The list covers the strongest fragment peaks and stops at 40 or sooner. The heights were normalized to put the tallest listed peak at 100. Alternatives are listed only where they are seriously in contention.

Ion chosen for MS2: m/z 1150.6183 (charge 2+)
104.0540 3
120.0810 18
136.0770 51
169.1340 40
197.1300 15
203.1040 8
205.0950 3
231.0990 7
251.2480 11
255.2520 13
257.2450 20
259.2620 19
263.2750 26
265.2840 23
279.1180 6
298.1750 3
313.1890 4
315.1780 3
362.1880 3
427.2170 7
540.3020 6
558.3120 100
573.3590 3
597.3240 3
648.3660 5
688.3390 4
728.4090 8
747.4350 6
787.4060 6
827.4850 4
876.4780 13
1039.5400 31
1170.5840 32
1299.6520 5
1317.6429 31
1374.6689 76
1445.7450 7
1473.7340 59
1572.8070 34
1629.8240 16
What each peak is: y3 362.1880, y5 558.3120, y7 728.4090, y8 827.4850, b3 648.3660, b4 747.4350, b5 876.4780, b6 1039.5400, b7 1170.5840, b8 1317.6429, b9 1374.6689, b10 1473.7340, b11 1572.8070, b12 1629.8240, y5-H2O 540.3020, b8-H2O 1299.6520, a10 1445.7450, PV-CO internal 169.1340, PV internal 197.1300, TE-CO internal 203.1040, FG internal 205.0950, TE internal 231.0990, MF internal 279.1180, PVT internal 298.1750, GVVG internal 313.1890, PVTE internal 427.2170, imm. M 104.0540, imm. F 120.0810, imm. Y 136.0770
Peptide call: [TMTpro]-TQNVEYMFGVVGIPVTEI
P(correct): 99%
Close rivals: none in contention
Mods: a TMTpro tag on the N-terminus; Theoretical neutral mass: 2299.2095 Da; Share of listed intensity explained: 82%; Backbone bonds with an ion: 12 of 17; Termini: one end was not made by the enzyme; Residues the ladder does not order: T1-N3, P14-V15, T16-I18

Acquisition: Sampled organism(s): Cricetulus griseus. Cell pellets lysed in RIPA, reduced/alkylated, on-bead trypsin digestion (KingFisher), TMTpro 16plex labeling, mixed, high-pH reversed-phase fractionation; nanoLC on Aurora C18 column with timsTOF Pro in DDA-PASEF positive mode. Enzymatic digestion was performed using trypsin. Instrument: timsTOF Pro.